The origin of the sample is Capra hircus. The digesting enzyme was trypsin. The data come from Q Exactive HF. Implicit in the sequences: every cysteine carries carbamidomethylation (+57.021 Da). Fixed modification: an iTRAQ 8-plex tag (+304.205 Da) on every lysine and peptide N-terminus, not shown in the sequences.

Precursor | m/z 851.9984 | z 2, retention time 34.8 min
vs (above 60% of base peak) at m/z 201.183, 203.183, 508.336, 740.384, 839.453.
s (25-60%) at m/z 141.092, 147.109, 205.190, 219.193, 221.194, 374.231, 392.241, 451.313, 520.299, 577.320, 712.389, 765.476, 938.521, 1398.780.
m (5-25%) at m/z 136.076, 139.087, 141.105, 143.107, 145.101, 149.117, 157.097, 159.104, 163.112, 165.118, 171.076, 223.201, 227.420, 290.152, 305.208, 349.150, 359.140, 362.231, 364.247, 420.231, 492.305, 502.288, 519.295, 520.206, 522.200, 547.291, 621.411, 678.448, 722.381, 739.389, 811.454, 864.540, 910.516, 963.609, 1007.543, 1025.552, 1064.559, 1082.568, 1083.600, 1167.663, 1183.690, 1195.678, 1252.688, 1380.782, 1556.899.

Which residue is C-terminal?
K (lysine).

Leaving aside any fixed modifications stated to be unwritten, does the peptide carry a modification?
None.

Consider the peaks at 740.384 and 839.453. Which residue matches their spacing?
That is a gap of 99.069, so it matches valine (V) (residue mass 99.068).

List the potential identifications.
SQGYVVSGIGK (99%)

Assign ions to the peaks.
136.08 Imm-Y
305.21 cleaved tag
349.15 internal QGY
364.25 a1
374.23 y5-H2O^2
392.24 b1
451.31 y1
492.31 a2
502.29 b2-H2O
508.34 y2
520.30 b2
577.32 b3
678.45 y4
712.39 a4
722.38 b4-H2O
740.38 b4
765.48 y5
811.45 a5
839.45 b5
864.54 y6
938.52 b6
963.61 y7
1007.54 b7-H2O
1025.55 b7
1064.56 b8-H2O
1082.57 b8
1183.69 y9
1252.69 b10